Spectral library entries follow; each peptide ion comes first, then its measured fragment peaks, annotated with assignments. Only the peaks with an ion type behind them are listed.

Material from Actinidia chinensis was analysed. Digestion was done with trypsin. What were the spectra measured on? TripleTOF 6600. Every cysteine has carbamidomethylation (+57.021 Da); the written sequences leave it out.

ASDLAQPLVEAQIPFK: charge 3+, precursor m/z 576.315
120.08: 15 <immonium F>
159.08: 12 <b2>
200.10: 9 <internal-AQ>
229.12: 14 <internal-DL>
274.10: 12 <b3>
387.18: 21 <b4>
391.24: 52 <y3>
458.23: 21 <b5>
504.32: 15 <y4>
568.27: 12 <b6-H2O>
571.33: 15 <y10++>
586.29: 44 <b6>
615.34: 12 <y5-NH3>
632.37: 18 <y5>
683.33: 36 <b7>
703.41: 24 <y6>
796.42: 20 <b8>
832.45: 89 <y7>
895.49: 18 <b9>
931.53: 100 <y8>
1024.55: 6 <b10>
1124.64: 6 <y10-NH3>
1141.66: 30 <y10>
Confidence: almost certain, 99%